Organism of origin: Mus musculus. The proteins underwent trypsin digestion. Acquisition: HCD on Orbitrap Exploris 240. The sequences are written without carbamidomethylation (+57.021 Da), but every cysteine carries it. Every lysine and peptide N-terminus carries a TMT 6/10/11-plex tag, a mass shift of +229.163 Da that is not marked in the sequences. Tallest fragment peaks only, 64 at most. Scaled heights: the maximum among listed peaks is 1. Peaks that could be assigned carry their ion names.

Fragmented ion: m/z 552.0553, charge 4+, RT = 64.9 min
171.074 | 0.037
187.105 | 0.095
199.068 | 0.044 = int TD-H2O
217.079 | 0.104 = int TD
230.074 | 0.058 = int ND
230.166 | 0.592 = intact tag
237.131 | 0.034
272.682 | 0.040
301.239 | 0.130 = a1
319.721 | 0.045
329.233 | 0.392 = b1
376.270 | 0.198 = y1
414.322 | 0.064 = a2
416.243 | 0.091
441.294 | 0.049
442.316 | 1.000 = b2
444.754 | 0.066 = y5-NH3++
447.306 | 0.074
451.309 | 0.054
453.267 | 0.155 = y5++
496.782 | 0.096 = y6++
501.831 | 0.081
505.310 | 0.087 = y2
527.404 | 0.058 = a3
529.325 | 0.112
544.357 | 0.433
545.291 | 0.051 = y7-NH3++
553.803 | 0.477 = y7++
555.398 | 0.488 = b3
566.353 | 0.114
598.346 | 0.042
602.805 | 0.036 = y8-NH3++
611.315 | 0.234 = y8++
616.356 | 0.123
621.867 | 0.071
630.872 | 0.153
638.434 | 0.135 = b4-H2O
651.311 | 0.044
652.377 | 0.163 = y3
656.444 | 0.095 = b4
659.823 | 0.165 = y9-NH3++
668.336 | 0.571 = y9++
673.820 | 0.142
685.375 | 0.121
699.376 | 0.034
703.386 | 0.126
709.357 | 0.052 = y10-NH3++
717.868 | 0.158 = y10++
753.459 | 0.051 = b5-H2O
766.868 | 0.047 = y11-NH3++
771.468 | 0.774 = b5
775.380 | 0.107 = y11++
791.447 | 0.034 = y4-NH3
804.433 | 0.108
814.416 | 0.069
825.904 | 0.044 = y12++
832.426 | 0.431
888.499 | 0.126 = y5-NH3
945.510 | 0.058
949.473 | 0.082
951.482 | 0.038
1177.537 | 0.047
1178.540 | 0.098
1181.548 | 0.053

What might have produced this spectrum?
VLITDVNDNSPRFEK
Chance of being right: 99%

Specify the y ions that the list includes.
y1, y2, y3, y5, y6, y7, y8, y9, y10, y11 and y12.